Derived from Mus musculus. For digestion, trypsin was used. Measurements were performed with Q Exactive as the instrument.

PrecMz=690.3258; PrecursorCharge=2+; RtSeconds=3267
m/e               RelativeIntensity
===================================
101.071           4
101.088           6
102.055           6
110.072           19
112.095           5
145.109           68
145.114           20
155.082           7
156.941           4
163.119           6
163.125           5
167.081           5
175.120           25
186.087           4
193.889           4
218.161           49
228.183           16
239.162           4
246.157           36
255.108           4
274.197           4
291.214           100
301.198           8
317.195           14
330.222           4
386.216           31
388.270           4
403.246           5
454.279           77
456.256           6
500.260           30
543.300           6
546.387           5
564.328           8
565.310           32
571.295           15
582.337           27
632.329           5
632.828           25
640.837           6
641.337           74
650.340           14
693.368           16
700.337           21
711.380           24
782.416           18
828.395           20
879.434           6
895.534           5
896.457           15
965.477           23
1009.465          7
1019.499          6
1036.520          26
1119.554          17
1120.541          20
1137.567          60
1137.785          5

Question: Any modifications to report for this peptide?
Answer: Yes, modified as follows: an iTRAQ 4-plex tag on the N-terminus, phosphorylation on S3 and an iTRAQ 4-plex tag on K9.

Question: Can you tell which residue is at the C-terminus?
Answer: K (lysine).

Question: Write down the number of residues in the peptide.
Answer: It contains 9 residues.

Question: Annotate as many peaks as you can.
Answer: imm Q 101.071, imm E 102.055, whole tag 145.109, internal-NA 186.087, a1 218.161, b1 246.157, y1 291.214, b2 317.195, b3-H3PO4 386.216, y2 454.279, b4-H3PO4 500.260, y3-H2O 564.328, y3-NH3 565.310, b5-H3PO4 571.295, y3 582.337, precursor-H3PO4++ 641.337, y4-H2O 693.368, b6-H3PO4 700.337, y4 711.380, y5 782.416, b7-H3PO4 828.395, y6-NH3 879.434, y6 896.457, y7-H3PO4 965.477, y8-H3PO4 1036.520

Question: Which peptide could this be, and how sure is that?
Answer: [iTRAQ4plex]-TAS[Phospho]NAEQYK[iTRAQ4plex], probability 99%

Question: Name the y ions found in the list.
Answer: y1, y2, y3, y4, y5 and y6.